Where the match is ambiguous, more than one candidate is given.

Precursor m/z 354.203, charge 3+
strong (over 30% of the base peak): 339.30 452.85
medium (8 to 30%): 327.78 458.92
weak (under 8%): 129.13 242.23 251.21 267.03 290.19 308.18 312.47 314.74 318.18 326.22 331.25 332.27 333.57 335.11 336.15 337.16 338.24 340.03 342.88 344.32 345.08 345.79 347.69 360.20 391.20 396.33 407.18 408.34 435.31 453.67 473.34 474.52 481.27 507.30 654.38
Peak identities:
507.30 → y4
654.38 → y5 +F
327.78 → y5++
396.33 → y6++ +H
452.85 → y7++ +L
407.18 → b3 +(+57.02)-VLH
Proposed sequence: (+57.02)-VLHFFNVK
P(correct): 70%

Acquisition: Source organism: Rattus norvegicus. Recorded for this sample: strain: A10 (ATCC CRL-1476); material: aortic vascular smooth muscle cells; medium: high glucose DMEM with 10% fetal bovine serum; treatment: rabbit serum control pull-down; extract: immunoprecipitate eluate. Protein cleavage by trypsin. The fragmentation method was CID, and the measurements were made on LTQ Orbitrap Elite. Fragments were measured at unit resolution, so match them within 0.5 m/z.